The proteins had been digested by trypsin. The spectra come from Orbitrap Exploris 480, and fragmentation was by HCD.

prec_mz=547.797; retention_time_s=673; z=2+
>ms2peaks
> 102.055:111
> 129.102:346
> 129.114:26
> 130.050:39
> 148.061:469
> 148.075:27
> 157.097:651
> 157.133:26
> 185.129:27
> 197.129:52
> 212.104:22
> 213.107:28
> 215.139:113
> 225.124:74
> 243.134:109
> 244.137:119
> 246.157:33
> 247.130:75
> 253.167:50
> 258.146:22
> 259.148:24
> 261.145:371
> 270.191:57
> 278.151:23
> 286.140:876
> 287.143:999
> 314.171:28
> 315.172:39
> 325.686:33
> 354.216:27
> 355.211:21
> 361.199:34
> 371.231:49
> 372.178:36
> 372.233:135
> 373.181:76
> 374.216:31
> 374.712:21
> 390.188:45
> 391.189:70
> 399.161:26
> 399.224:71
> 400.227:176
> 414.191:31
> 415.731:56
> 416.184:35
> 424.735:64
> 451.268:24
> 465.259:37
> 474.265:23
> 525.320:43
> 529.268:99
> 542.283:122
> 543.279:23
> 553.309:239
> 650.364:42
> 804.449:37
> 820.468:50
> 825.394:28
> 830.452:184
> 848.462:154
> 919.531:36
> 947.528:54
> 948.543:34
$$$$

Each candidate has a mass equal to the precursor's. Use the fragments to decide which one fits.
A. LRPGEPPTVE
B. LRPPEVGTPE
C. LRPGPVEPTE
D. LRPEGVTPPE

A - LRPGEPPTVE. b and y ions that find a matching peak: 13 for A, 5 for B, 5 for C and 7 for D.

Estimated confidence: very high, 99%
Marked peaks: 102.055 = E immonium, 129.114 = R immonium, 130.050 = y1-H2O, 148.061 = y1, 247.130 = y2, 253.167 = b2-NH3, 270.191 = b2, 325.686 = b6++, 374.216 = b7++, 415.731 = b8-H2O++, 424.735 = b8++, 465.259 = b9-H2O++, 474.265 = b9++, 542.283 = y5, 553.309 = b5, 650.364 = b6, 820.468 = a8, 825.394 = y8, 830.452 = b8-H2O, 848.462 = b8, 919.531 = a9, 947.528 = b9